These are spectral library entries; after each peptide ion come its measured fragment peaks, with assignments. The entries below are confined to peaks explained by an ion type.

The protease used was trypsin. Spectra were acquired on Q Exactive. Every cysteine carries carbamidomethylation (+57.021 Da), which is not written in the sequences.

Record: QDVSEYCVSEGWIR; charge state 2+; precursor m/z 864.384
1385.626 10000 (y11)
1006.481 8721 (y8)
1169.541 8564 (y9)
747.381 7031 (y6)
855.391 6333 (prec-H2O 2+)
244.094 5576 (b2)
175.119 5039 (y1)
343.163 4858 (b3)
1298.601 4758 (y10)
846.444 3706 (y7)
531.309 2310 (y4)
226.083 1639 (b2-H2O)
325.152 1193 (b3-H2O)
217.083 1172 (internal-SE)
Confidence in the match: good, 90%

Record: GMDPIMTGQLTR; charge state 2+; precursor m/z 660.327
806.424 10000 (y7)
675.383 5132 (y6)
183.150 4968 (internal-PI-CO)
1016.561 4546 (y9)
211.146 4382 (internal-PI)
508.781 2576 (y9 2+)
189.070 2164 (b2)
161.075 2031 (a2)
574.331 1938 (y5)
919.501 1898 (y8)
175.120 1237 (y1)
304.097 1237 (b3)
499.779 699 (y9-H2O 2+)
1131.584 685 (y10)
326.173 672 (internal-DPI)
Confidence in the match: firm, 99%

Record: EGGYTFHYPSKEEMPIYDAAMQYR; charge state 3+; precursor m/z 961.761
1227.589 10000 (y10)
1017.450 6851 (y8)
854.384 3337 (y7)
739.361 2798 (y6)
955.399 2113 (b8)
1130.536 1731 (y9)
1656.718 1674 (b14)
763.335 1453 (b13 2+)
668.324 1449 (y5)
614.296 1421 (y10 2+)
937.383 1398 (b8-H2O)
211.145 1274 (internal-PI)
792.340 1175 (b7)
1358.639 1108 (y11)
1046.490 1068 (y17 2+)
1525.678 1041 (b13)
702.318 1038 (internal-PSKEEM)
754.332 939 (b13-H2O 2+)
828.855 916 (b14 2+)
1121.478 861 (b10-H2O)
819.852 855 (b14-H2O 2+)
1139.494 817 (b10)
597.285 765 (y4)
774.325 697 (b7-H2O)
699.320 689 (b12 2+ isotope)
964.967 510 (y16 2+)
698.816 451 (b12 2+)
679.818 443 (y11 2+)
689.810 425 (b12-H2O 2+)
379.163 418 (internal-GGYT)
Confidence in the match: firm, 99%

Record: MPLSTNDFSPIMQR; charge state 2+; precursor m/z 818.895
1295.612 10000 (y11)
342.186 6445 (b3)
1107.531 4961 (y9)
1408.686 4639 (y12)
644.361 4636 (y5)
753.382 4595 (y13 2+)
878.458 4385 (y7)
1208.591 4138 (y10)
731.394 3928 (y6)
175.120 2883 (y1)
183.151 2615 (internal-PL-CO)
993.487 2568 (y8)
229.101 2230 (b2)
211.145 2040 (internal-PL)
201.107 2019 (a2)
298.179 1660 (internal-PLS)
429.221 1278 (b4)
434.221 726 (y3)
120.081 723 (Imm-F)
411.208 720 (b4-H2O)
324.176 674 (b3-H2O)
744.373 667 (y13-H2O 2+)
809.906 639 (prec-H2O 2+)
Confidence in the match: firm, 99%